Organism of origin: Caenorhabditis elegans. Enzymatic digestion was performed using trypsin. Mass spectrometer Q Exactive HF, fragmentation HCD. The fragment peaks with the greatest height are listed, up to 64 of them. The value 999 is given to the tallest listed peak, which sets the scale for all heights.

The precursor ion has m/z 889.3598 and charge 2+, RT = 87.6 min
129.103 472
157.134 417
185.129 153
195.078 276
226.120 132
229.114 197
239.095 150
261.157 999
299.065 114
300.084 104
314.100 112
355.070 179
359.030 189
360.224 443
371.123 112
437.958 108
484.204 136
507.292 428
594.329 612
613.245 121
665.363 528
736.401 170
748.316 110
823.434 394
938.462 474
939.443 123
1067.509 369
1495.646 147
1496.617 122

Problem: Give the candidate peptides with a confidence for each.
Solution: LADS(+79.97)DEEDSAASFVNK
Probability: 99%
Next best: none

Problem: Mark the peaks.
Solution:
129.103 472 y1-H2O
157.134 417 a2
185.129 153 b2
195.078 276 ?
226.120 132 ?
229.114 197 ?
239.095 150 ?
261.157 999 y2
299.065 114 ?
300.084 104 ?
314.100 112 ?
355.070 179 ?
359.030 189 ?
360.224 443 y3
371.123 112 ?
437.958 108 ?
484.204 136 b5-H3PO4
507.292 428 y4
594.329 612 y5
613.245 121 b6-H3PO4
665.363 528 y6
736.401 170 y7
748.316 110 y14-H3PO4++
823.434 394 y8
938.462 474 y9
939.443 123 ?
1067.509 369 y10
1495.646 147 ?
1496.617 122 ?

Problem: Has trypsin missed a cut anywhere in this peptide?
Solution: It has none.